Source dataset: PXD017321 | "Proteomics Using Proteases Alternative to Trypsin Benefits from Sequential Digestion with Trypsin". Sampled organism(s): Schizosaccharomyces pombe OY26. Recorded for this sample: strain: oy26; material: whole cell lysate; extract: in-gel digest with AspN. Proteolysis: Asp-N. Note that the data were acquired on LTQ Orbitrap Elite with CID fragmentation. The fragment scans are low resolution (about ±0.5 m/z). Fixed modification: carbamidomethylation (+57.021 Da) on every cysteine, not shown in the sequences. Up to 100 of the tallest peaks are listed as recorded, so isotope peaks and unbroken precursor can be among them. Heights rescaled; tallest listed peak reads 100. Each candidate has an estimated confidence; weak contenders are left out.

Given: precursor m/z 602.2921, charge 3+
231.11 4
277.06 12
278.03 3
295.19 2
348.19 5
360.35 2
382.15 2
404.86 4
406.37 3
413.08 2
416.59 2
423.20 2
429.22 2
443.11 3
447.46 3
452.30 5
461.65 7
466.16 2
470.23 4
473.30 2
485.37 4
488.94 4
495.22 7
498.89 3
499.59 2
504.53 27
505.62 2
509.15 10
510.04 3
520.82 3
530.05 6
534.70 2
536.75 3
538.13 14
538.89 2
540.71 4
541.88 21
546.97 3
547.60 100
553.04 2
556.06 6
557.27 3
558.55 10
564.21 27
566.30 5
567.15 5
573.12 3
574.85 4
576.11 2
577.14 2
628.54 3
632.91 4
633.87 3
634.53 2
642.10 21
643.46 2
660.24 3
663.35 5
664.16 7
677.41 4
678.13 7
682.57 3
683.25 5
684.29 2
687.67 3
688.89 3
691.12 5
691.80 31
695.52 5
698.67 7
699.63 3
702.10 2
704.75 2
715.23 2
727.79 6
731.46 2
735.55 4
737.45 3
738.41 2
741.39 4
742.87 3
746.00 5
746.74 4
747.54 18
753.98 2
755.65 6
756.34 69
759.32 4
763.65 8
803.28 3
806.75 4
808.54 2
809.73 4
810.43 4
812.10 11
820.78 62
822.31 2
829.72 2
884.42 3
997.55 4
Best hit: DAKNHEILHSHVEEF
Confidence: 0.99
Close rivals: -
Calculated mass: 1803.8540 Da
Matched intensity: 52%
Backbone bonds with an ion: 9 of 14
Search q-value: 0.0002
Peaks accounted for: y2-18 = 277.06 | y2 = 295.19 | b4 = 429.22 | b13^3 = 504.53 | a5 = 538.13 | b14^3 = 547.60 | y14^3 or b10-18^2 = 564.21 | b5 = 566.30 | b11^2 = 642.10 | y5 = 660.24 | b12^2 = 691.80 | b13^2 = 756.34 | b14^2 = 820.78 | y7 = 884.42 | y8 = 997.55